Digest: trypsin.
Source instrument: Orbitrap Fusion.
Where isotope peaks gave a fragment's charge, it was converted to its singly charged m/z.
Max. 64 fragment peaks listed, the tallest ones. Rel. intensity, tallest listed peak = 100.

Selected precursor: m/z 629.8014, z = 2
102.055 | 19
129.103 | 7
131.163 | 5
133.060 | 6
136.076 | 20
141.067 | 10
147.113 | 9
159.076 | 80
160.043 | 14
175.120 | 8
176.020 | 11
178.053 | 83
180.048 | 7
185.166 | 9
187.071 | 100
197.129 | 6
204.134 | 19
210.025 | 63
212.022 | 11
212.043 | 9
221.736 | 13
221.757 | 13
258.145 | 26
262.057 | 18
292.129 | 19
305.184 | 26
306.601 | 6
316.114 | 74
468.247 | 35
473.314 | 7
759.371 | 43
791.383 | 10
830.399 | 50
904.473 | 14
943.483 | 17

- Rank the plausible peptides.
  DAELAYQYTGK
Match probability: 0.99
Other contenders: none

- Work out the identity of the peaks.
  147.113 y_1 +K | 204.134 y_2 +G | 305.184 y_3 +T | 468.247 y_4 +Y | 759.371 y_6 +YQ | 830.399 y_7 +A | 943.483 y_8 +L | 187.071 b_2 +DA | 316.114 b_3 +E | 129.103 y_1-18 | 159.076 a_2 | 292.129 internal YQ | 102.055 immonium E | 136.076 immonium Y